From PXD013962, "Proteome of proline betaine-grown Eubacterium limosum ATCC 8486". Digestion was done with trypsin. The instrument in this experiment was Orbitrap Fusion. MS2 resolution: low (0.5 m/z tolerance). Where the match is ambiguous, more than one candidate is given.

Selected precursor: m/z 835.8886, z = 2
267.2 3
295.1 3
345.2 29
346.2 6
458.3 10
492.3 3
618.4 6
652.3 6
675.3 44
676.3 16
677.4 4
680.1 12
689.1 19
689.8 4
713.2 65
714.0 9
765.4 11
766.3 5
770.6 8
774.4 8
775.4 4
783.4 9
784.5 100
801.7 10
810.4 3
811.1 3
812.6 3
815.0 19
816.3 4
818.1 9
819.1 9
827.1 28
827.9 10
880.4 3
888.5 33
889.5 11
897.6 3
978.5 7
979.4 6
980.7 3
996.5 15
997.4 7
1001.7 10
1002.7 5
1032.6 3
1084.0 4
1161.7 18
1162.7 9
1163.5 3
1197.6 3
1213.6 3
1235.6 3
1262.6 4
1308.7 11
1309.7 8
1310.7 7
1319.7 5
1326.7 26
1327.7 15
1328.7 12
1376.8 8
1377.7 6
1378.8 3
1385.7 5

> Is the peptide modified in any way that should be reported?
Yes, list carbamidomethylation on C6 and carbamidomethylation on C11.

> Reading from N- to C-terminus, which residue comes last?
K (lysine).

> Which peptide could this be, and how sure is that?
MYGGTC[Carbamidomethyl]INVGC[Carbamidomethyl]IPTK
Certainty: 99%

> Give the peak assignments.
345.2 is y3, 458.3 is y4, 618.4 is y5, 675.3 is y6, 774.4 is y7, 888.5 is y8, 1001.7 is y9, 1161.7 is y10, 1262.6 is y11, 1319.7 is y12, 1376.8 is y13, 689.1 is y13²⁺, 770.6 is y14²⁺, 295.1 is b2, 783.4 is b7, 996.5 is b9, 1213.6 is b11, 1326.7 is b12, 680.1 is y13-H2O²⁺, 492.3 is b5-H2O, 652.3 is b6-H2O, 765.4 is b7-H2O, 880.4 is b8-NH3, 978.5 is b9-H2O, 1308.7 is b12-H2O, 267.2 is a2, 827.1 is parent-H2O²⁺, 676.3 is y6 iso1, 766.3 is b7-H2O iso1, 775.4 is y7 iso1, 889.5 is y8 iso1, 997.4 is b9 iso1, 1002.7 is y9 iso1, 1162.7 is y10 iso1, 1309.7 is b12-H2O iso1, 1327.7 is b12 iso1, 1377.7 is y13 iso1